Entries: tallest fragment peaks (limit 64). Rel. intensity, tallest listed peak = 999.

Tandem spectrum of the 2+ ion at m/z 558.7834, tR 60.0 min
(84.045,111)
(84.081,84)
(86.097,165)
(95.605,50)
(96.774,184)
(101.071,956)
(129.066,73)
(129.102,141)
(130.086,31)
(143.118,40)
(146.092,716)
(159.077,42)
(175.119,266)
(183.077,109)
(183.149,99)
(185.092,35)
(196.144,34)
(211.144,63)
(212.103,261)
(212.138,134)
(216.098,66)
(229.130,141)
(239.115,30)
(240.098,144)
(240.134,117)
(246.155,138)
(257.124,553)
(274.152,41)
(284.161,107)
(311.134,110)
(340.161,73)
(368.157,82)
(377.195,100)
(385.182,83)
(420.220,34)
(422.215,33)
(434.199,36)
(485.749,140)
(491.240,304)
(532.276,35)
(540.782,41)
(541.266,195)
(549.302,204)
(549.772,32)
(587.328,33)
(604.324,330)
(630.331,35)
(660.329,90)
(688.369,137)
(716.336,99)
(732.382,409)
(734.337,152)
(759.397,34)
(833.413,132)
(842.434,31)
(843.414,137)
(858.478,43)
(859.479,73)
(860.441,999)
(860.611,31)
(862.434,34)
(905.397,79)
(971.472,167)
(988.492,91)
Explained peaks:
y1: 175.119
y2: 246.155
y3: 377.195
y4: 491.240
y5: 604.324
y6: 732.382
y7: 860.441
y8: 988.492
b1: 129.066
b2: 257.124
b3: 385.182
y7-NH3: 843.414
y7-NH3 2+: 422.215
y8-NH3: 971.472
b2-H2O: 239.115
b2-NH3: 240.098
b3-NH3: 368.157
a1: 101.071
a2: 229.130
prec-H2O 2+: 549.772
immonium Q-NH3: 84.045
immonium L/I: 86.097
Hits: {"[+57.0215]-AQQQLNMAR": "70%", "another sequence or form": "30%"}
Observed mass: 1115.552 Da

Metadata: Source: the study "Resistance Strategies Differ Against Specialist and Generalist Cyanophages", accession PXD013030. Sample details: organism: Synechococcus; treatment: cyanophage infection. Enzyme used for proteolysis: trypsin. Which instrument and fragmentation? Q Exactive and HCD.